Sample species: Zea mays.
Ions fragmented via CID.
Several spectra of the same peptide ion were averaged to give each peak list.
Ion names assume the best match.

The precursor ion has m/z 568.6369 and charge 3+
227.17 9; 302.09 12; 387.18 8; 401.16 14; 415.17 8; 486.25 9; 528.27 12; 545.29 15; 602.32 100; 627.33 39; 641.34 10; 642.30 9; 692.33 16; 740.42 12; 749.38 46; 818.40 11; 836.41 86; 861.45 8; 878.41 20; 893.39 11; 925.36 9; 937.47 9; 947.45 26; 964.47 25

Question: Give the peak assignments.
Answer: b2+ = 227.17, int. ADD = 302.09, int. VADD = 401.16, int. ADDL = 415.17, y4-NH3+ = 528.27, y4+ = 545.29, y5+ = 602.32, b6+ = 627.33, b7+ = 740.42, y6+ = 749.38, y7-H2O+ = 818.40, y7+ = 836.41, y8-NH3+ = 947.45, y8+ = 964.47

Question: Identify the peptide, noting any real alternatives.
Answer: LLVADDLQSFGEQLR (99%)

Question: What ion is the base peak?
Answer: What appears at m/z 602.32 is y5+, namely the last 5 residues (GEQLR), charge 1+.

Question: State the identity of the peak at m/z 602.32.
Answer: m/z 602.32, ion y5+, the last 5 residues (GEQLR), charge 1+.

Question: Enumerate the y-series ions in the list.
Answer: y4, y5, y6, y7 and y8.